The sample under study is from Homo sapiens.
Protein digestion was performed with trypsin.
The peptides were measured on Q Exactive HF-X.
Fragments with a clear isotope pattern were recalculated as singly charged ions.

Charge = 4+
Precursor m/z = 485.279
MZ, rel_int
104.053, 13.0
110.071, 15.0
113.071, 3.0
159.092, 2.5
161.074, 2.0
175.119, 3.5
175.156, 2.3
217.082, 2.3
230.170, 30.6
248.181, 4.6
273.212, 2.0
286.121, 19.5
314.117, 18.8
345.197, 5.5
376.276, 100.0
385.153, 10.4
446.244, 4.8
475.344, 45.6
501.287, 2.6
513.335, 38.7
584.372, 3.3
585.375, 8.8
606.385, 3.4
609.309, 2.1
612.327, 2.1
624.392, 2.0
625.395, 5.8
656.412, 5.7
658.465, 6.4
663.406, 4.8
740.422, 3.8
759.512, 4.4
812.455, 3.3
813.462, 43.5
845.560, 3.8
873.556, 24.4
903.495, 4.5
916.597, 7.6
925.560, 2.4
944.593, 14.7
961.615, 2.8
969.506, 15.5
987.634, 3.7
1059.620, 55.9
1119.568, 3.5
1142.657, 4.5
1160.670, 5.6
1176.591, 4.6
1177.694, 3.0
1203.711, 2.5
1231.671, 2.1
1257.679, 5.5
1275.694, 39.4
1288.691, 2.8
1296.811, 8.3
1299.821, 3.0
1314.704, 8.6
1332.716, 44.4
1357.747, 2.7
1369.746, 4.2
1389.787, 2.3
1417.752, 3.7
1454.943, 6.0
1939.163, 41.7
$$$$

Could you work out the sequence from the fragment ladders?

The precursor ion (m/z 485.279, charge 4+) has a neutral mass of 1937.087 Da.

y ladder (C-terminus first), start = water + proton (19.018):
y1 376.276: +357.258 = K(+229.16)
y2 475.344: +99.068 = V
y3 606.385: +131.041 = M
y4 663.406: +57.021 = G
From the last y ion up to MH+: 1274.69 = a gap (residues unknown)

Reading the b ions from the N-terminus, with a proton (1.007) as the start:
b2 658.465: +657.458 = possibly A + K(+229.16), after taking off the terminal +229.16
b3 759.512: +101.047 = T
b4 873.556: +114.044 = N
b5 944.593: +71.037 = A
b6 1059.620: +115.027 = D
b7 1160.670: +101.050 = T
b8 1275.694: +115.024 = D
b9 1332.716: +57.022 = G
Delta mass, final b ion to full peptide (MH+ minus water): 587.37 = a gap (residues unknown)

Partial sequence: <gap 657.458>TNADTDGMVK(+229.16).

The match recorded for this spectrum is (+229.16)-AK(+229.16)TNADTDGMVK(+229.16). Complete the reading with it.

Gap 657.458 -> (+229.16)-AK(+229.16) (657.458)
Peptide mass: 1937.086 Da (calculated).

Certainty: 99%
Assigned peaks: [(104.053, "M immonium"), (217.082, "internal DT"), (230.170, "tag ion"), (273.212, "a1"), (376.276, "y1"), (475.344, "y2"), (606.385, "y3"), (658.465, "b2"), (663.406, "y4"), (759.512, "b3"), (845.560, "a4"), (873.556, "b4"), (916.597, "a5"), (944.593, "b5"), (1059.620, "b6"), (1142.657, "b7-H2O"), (1160.670, "b7"), (1257.679, "b8-H2O"), (1275.694, "b8"), (1314.704, "b9-H2O"), (1332.716, "b9")]